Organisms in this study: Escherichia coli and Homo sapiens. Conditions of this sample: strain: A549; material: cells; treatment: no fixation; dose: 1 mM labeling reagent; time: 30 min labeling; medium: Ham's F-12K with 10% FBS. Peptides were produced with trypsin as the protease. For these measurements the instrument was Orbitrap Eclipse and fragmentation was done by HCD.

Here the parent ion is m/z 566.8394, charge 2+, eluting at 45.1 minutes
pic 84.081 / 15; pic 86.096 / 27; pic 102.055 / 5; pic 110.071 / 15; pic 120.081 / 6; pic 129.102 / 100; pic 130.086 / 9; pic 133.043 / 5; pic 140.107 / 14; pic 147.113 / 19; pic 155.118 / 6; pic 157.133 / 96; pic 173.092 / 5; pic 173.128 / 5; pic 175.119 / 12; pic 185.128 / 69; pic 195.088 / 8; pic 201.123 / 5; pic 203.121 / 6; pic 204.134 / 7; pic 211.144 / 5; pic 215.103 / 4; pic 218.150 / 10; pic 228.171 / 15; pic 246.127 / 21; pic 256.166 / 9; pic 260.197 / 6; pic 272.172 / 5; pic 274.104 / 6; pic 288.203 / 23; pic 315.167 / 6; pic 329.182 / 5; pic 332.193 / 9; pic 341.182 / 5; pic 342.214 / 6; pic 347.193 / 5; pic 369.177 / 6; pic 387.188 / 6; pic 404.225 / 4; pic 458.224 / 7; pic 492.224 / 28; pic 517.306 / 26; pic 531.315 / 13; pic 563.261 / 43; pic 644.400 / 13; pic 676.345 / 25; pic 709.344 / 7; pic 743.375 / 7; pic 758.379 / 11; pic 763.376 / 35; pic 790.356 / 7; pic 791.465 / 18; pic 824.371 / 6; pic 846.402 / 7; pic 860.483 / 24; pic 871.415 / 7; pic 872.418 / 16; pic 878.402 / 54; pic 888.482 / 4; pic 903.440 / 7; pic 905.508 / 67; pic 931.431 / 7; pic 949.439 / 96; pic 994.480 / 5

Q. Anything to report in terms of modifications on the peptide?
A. Yes, it carries propionylation on K6.

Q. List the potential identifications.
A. VKNFLK(prop)EAK 90%

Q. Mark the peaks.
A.
147.113 → y1
218.150 → y2
347.193 → y3
531.315 → y4
644.400 → y5
791.465 → y6
905.508 → y7
517.306 → y8²⁺
228.171 → b2
342.214 → b3
129.102 → y1-H2O
130.086 → y1-NH3
201.123 → y2-NH3
329.182 → y3-H2O
888.482 → y7-NH3
211.144 → b2-NH3
84.081 → imm K-NH3
86.096 → imm L/I
102.055 → imm E
120.081 → imm F